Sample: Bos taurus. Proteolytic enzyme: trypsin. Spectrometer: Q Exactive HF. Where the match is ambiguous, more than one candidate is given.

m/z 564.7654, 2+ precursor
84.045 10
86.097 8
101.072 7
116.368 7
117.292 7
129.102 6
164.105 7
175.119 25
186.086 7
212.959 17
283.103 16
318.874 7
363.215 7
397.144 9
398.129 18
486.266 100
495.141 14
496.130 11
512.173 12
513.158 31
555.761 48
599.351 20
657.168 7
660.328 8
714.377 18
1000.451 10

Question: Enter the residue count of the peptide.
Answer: Number of residues: 10.

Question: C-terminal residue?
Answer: Arginine (R)

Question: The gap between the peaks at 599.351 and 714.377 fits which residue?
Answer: Delta = 115.026; match: aspartate (D) (residue mass 115.027).

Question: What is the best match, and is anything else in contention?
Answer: QGNDDIPVDR
Chance of being right: 99%

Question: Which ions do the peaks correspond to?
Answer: 84.045 imm Q-NH3 | 86.097 imm L/I | 101.072 a1 | 175.119 y1 | 186.086 b2 | 283.103 b3-NH3 | 397.144 b4-H2O | 398.129 b4-NH3 | 486.266 y4 | 512.173 b5-H2O | 513.158 b5-NH3 | 555.761 precursor-H2O²⁺ | 599.351 y5 | 714.377 y6

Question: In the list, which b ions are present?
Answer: b2.